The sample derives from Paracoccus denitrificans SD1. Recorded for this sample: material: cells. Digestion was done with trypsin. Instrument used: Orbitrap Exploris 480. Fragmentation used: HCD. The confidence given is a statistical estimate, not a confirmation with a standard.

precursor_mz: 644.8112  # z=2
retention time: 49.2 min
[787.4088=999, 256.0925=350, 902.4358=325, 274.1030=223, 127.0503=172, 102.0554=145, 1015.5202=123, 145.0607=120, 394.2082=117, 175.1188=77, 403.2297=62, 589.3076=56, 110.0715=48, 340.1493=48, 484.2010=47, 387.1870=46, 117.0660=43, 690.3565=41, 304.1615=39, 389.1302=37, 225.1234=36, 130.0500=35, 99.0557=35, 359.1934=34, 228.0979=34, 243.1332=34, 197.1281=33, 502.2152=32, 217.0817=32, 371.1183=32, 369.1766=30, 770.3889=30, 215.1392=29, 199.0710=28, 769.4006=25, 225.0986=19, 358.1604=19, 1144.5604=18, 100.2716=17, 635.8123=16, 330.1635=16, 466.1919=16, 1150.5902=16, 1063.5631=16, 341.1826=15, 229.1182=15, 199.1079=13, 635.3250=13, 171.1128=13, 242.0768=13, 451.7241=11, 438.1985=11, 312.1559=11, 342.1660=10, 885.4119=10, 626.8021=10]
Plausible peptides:
* GSELDPTWVER	99%
Chemical formula: C56H85N15O20 | Mass error: -1.3 ppm | Explained intensity: 89% | Bonds covered: 9 of 10 | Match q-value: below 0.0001 | Source protein: RNA polymerase sigma factor RpoD (rpoD, A1B9E4) | Position in protein: 358-368 | Organism: Paracoccus denitrificans | Observed mass: 1287.608 Da | Residues the ladder does not order: G1-S2
Peak annotations:
imm(E) 102.06
a2 117.07
b2-H2O 127.05
b2 145.06
int. PT-CO 171.11
y1 175.12
int. SE-H2O 199.07
int. PT 199.11
int. EL-CO 215.14
int. SE 217.08
int. EL-H2O 225.12
int. LD 229.12
int. EL 243.13
b3-H2O 256.09
b3 274.10
y2 304.16
int. SEL-H2O 312.16
int. SEL 330.16
int. ELD-H2O 340.15
int. ELD 358.16
a4 359.19
b4-H2O 369.18
b4 387.19
y6++ 394.21
y3 403.23
y7++ 451.72
b5-H2O 484.20
b5 502.22
y4 589.31
prec-H2O++ 635.81
y5 690.36
y6-H2O 769.40
y6-NH3 770.39
y6 787.41
y7-NH3 885.41
y7 902.44
y8 1015.52
y9 1144.56